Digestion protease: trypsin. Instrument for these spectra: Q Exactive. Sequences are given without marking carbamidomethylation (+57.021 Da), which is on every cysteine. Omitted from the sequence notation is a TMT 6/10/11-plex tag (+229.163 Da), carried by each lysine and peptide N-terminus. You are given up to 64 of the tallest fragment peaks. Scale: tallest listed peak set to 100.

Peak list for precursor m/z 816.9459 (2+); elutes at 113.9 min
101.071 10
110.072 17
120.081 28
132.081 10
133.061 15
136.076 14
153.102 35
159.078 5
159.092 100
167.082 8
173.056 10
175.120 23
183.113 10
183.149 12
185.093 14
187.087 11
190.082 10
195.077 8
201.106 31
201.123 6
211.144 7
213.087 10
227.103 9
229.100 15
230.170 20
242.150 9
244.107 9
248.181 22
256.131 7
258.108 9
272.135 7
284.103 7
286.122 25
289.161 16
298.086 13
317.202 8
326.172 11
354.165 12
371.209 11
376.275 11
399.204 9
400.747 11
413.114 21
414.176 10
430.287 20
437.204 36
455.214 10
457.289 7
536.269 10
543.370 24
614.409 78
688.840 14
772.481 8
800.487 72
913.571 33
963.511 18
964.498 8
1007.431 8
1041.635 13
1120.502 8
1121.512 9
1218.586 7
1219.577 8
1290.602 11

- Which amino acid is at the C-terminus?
  N (asparagine).

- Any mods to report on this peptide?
  No, none.

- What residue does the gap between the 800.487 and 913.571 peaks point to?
  Difference 113.084, in line with leucine or isoleucine (L/I) (residue mass 113.084).

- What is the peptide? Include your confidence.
  1) SILAWIQETTAGN	0.99

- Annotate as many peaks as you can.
  imm Q: 101.071
y1: 133.061
imm W: 159.092
y2-NH3: 173.056
y2: 190.082
tag ion: 230.170
b1: 317.202
internal-LAW: 371.209
b2: 430.287
b3: 543.370
b4: 614.409
b5: 800.487
b6: 913.571
b7: 1041.635

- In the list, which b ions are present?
  b1, b2, b3, b4, b5, b6 and b7.

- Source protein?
  Haptoglobin (E3UTY9), residues 335 to 347; the same sequence is also encoded elsewhere (other genes: 3).

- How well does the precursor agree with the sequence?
  We calculate m/z 816.9434, so the error is +3.1 ppm.

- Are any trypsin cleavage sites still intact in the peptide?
  There are none.